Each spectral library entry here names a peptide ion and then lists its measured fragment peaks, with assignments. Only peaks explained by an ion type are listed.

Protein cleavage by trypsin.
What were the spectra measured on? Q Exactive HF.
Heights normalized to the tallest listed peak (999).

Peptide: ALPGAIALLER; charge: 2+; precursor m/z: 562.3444
102.06 108 immonium E
112.09 212 immonium R-NH3
157.13 331 a2
158.09 345 y1-NH3
175.12 999 y1
185.13 158 b2
226.12 601 int. PGA
282.18 129 b3
311.21 239 a4
339.20 126 b4
410.24 107 b5
417.25 174 y3
470.29 496 y9^2
530.33 243 y4
601.37 708 y5
714.45 263 y6
785.48 259 y7
842.51 716 y8
939.55 359 y9
Match confidence: 99%

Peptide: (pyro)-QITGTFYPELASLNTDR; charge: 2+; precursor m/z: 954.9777
101.07 76 immonium Q
120.08 43 immonium F
136.08 68 immonium Y
175.12 118 y1
329.18 46 int. LNT
505.23 37 y4
558.29 38 y10^2
776.39 88 y7
889.47 100 y8
1018.51 51 y9
1115.56 999 y10
1278.63 324 y11
1425.70 181 y12
1583.76 108 y14
1684.82 174 y15
Match confidence: 90%

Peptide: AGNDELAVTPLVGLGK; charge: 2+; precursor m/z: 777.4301
129.10 469 y1-H2O
130.09 195 y1-NH3
147.11 392 y1
173.13 165 int. VT-CO
185.13 149 int. LA
186.12 111 y2-H2O
201.12 149 int. VT
204.13 529 y2
211.14 134 int. PL
213.16 141 int. LV
230.08 161 int. ND
243.11 177 b3
245.08 123 int. DE
287.10 139 int. GND
310.21 129 int. PLV
317.22 103 y3
341.11 128 b4-NH3
367.23 104 int. PLVG
374.24 610 y4
469.17 128 b5-H2O
470.15 196 b5-NH3
473.31 337 y5
480.32 120 int. PLVGL
583.23 185 b6-NH3
683.44 999 y7
784.49 844 y8
883.56 613 y9
954.60 889 y10
1067.68 457 y11
Match confidence: 99%

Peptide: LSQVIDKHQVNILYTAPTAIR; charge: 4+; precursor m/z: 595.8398
101.07 133 immonium Q
110.07 156 immonium H
136.08 399 immonium Y
171.11 74 int. PT-CO
173.13 76 a2
175.12 210 y1
181.10 69 int. PT-H2O
183.11 52 b2-H2O
199.11 79 int. PT
200.14 66 int. QV-CO
201.12 96 b2
216.10 78 int. SQ
228.13 54 int. QV
279.17 387 y5^2
288.20 78 y2
311.17 85 b3-H2O
329.18 89 b3
359.24 104 y3
428.25 101 b4
460.29 198 y4
539.33 61 y5-H2O
540.31 50 y5-NH3
557.34 999 y5
574.82 53 b10^2
623.33 62 b11-NH3^2
628.37 127 y6
631.84 230 b11^2
688.39 264 b12^2
729.42 127 y7
744.93 109 b13^2
Match confidence: 99%

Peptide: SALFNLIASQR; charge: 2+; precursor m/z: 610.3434
120.08 630 immonium F
131.08 260 a2
159.08 313 b2
175.12 458 y1
272.16 393 b3
375.20 159 int. LFN
390.21 178 y3
461.25 673 y4
574.33 966 y5
687.41 512 y6
801.46 999 y7
931.50 218 y8-NH3
948.52 743 y8
Match confidence: 99%